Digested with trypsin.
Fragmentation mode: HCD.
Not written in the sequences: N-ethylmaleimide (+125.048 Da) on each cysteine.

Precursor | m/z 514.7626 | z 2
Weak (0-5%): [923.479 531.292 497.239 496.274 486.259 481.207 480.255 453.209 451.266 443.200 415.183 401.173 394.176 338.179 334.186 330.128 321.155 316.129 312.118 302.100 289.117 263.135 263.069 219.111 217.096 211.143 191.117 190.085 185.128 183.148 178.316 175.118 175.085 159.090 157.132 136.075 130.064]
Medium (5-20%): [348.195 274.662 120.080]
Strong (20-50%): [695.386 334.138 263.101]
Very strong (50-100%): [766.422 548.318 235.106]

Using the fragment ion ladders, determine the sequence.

The precursor at m/z 514.7626 with charge 2+ has a neutral mass of 1027.511 Da.

We read the y series from the C-terminus, starting from water plus a proton (19.018):
y1 175.118: +156.100 = R
y2 338.179: +163.061 = Y
y3 451.266: +113.087 = L/I
y4 548.318: +97.052 = P
y5 695.386: +147.068 = F
y6 766.422: +71.036 = A
Delta (MH+ - last y): 262.10 = a gap that may be D + F, or M + M (this step gives no order)

b-ion series, N-terminus onward, starting at 1.007 (a proton):
b2 263.101: +262.094 = a gap that may be D + F, or M + M (this step gives no order)
b3 334.138: +71.037 = A
b4 481.207: +147.069 = F

Sequence with mass gaps: [262.094]AFPLYR. I and L are not distinguished.

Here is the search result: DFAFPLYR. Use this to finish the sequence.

DF accounts for the 262.094 gap (calc. 262.095).
The whole peptide comes to 1027.513 Da, against 1027.511 measured.

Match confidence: 0.99
Fragment assignments:
imm F: 120.080
imm Y: 136.075
y1: 175.118
int. PL-CO: 183.148
int. FA-CO: 191.117
int. PL: 211.143
int. FA: 219.111
a2: 235.106
b2: 263.101
y4++: 274.662
b3-H2O: 316.129
y2-NH3: 321.155
b3: 334.138
y2: 338.179
y5++: 348.195
y3: 451.266
a4: 453.209
b4: 481.207
y4-NH3: 531.292
y4: 548.318
y5: 695.386
y6: 766.422